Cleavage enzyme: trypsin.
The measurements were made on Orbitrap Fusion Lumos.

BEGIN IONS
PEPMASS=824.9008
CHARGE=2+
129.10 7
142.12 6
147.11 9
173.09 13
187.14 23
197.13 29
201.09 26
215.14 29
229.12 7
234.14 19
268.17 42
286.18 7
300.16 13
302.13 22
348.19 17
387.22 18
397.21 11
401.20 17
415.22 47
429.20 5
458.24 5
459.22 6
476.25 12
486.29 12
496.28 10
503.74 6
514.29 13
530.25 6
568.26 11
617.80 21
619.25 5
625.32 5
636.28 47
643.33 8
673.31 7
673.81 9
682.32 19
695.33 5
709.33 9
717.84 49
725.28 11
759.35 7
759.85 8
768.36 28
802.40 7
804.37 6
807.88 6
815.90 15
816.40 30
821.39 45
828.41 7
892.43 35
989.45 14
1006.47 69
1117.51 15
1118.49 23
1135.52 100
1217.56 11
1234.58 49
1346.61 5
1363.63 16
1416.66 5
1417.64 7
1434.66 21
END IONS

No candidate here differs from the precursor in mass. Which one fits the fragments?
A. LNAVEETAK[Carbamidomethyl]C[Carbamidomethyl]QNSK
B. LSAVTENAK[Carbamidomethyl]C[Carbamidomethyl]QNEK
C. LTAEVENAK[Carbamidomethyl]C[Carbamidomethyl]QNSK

C, namely LTAEVENAK[Carbamidomethyl]C[Carbamidomethyl]QNSK.

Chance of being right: 90%
Annotation:
y1-H2O	129.10
y1	147.11
internal TA	173.09
a2	187.14
b2-H2O	197.13
internal AE	201.09
b2	215.14
internal EV	229.12
y2	234.14
b3-H2O	268.17
b3	286.18
internal AEV	300.16
internal TAE	302.13
y3	348.19
a4	387.22
b4-H2O	397.21
internal TAEV	401.20
b4	415.22
internal AEVE	429.20
y4-H2O	458.24
y4-NH3	459.22
y4	476.25
a5	486.29
b5-H2O	496.28
y8++	503.74
b5	514.29
y9++	568.26
y10++	617.80
y5-NH3	619.25
b6-H2O	625.32
y5	636.28
b6	643.33
y11-H2O++	673.31
y11-H2O++ iso1	673.81
y11++	682.32
y12-NH3++	709.33
y12++	717.84
y13-H2O++	759.35
y13-NH3++	759.85
y13++	768.36
y6-NH3	804.37
precursor-H2O++	815.90
y6	821.39
b8	828.41
y7	892.43
y8-NH3	989.45
y8	1006.47
y9-H2O	1117.51
y9-NH3	1118.49
y9	1135.52
y10-NH3	1217.56
y10	1234.58
y11-NH3	1346.61
y11	1363.63
y12-H2O	1416.66
y12-NH3	1417.64
y12	1434.66